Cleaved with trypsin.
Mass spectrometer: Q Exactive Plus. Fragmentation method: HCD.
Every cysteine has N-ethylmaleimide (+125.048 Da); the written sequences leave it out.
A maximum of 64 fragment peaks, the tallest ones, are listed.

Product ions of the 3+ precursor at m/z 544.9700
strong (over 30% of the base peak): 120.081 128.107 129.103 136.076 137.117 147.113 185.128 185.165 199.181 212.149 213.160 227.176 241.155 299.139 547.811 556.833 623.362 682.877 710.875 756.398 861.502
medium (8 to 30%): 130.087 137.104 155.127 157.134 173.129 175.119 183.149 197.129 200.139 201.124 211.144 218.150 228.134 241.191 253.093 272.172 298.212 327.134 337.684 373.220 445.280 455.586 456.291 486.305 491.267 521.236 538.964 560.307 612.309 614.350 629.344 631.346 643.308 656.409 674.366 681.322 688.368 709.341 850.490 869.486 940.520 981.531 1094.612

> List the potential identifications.
1. IVYYLMNIHITPR, probability 99%

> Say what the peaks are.
136.08,Y immonium
175.12,y1
185.17,a2
213.16,b2
272.17,y2
373.22,y3
486.31,y4
491.27,y8(2+)
538.96,p-18(3+)
547.81,y9(2+)
623.36,y5
629.34,y10(2+)
710.88,y11(2+)
850.49,y7
981.53,y8
1094.61,y9

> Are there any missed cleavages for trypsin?
No missed cleavages.